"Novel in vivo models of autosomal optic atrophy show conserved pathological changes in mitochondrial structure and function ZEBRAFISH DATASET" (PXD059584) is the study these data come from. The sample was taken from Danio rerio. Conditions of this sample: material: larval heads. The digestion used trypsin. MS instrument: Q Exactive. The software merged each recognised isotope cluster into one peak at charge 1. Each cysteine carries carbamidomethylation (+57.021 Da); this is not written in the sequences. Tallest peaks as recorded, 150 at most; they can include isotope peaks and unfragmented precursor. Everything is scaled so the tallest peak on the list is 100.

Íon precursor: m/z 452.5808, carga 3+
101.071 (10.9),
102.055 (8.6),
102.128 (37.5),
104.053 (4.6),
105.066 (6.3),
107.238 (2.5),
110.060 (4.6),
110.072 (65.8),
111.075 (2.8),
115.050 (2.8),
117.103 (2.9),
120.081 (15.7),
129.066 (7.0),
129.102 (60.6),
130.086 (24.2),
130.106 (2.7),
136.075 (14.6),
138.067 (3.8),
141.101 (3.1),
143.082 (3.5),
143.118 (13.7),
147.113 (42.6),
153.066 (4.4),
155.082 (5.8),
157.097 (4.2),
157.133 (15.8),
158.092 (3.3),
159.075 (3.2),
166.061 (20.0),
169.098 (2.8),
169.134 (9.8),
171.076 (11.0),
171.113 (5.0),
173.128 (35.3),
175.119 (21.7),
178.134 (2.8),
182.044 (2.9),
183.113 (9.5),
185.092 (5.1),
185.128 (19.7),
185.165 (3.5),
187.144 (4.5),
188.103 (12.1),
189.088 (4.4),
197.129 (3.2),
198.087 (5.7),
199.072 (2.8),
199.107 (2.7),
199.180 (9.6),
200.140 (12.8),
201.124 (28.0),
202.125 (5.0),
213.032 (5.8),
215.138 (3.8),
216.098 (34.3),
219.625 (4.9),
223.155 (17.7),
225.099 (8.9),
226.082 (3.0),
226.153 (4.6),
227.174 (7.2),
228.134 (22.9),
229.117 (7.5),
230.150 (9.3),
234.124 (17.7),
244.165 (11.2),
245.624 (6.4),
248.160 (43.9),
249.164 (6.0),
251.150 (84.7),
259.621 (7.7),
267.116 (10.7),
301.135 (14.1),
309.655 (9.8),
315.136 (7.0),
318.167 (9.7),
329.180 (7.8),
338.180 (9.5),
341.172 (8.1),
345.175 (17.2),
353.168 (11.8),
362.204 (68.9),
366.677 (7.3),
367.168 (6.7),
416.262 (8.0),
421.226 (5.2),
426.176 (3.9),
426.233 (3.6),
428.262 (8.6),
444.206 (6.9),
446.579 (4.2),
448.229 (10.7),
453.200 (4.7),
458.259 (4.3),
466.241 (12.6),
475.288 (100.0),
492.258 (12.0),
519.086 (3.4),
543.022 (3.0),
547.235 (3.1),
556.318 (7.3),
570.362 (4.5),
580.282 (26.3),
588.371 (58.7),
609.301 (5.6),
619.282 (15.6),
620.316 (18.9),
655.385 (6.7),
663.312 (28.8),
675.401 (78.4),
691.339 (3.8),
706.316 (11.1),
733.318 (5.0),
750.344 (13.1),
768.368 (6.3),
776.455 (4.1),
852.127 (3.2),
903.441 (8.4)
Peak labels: 475.288 [y4] | 251.150 [b2] | 675.401 [y6] | 362.204 [y3] | 110.072 [immonium H] | 129.102 [y1-H2O] | 588.371 [y5] | 248.160 [y2] | 147.113 [y1] | 173.128 [internal-SL-CO] | 216.098 [internal-SQ] | 663.312 [b6-H2O] | 201.124 [internal-SL] | 580.282 [b5] | 130.086 [y1-NH3] | 228.134 [internal-IN] | 223.155 [a2] | 345.175 [y3-NH3] | 750.344 [b7-H2O] | 200.140 [internal-IN-CO] | 466.241 [b4] | 188.103 [internal-SQ-CO] | 171.076 [internal-TS-H2O] | 101.071 [immonium Q] | 448.229 [b4-H2O] | 199.180 [internal-LI-CO] | 183.113 [internal-SL-H2O] | 338.180 [b3] | 230.150 [y2-H2O] | 225.099 [internal-HS] | 341.172 [b6++] | 329.180 [internal-INT] | 227.174 [internal-LI] | 768.368 [b7] | 249.164 [y2 isotope] | 198.087 [internal-SQ-H2O] | 202.125 [internal-SL isotope] | 570.362 [y5-H2O] | 189.088 [internal-TS] | 458.259 [y4-NH3] | 446.579 [precursor-H2O+++] | 776.455 [y7] | 111.075 [immonium H isotope] | 130.106 [y1-H2O isotope]
What it could be:
  LHSQNTSLINTK: 0.50
  LHSQNTSLLNTK: 0.50
Precursor neutral mass: 1354.721 Da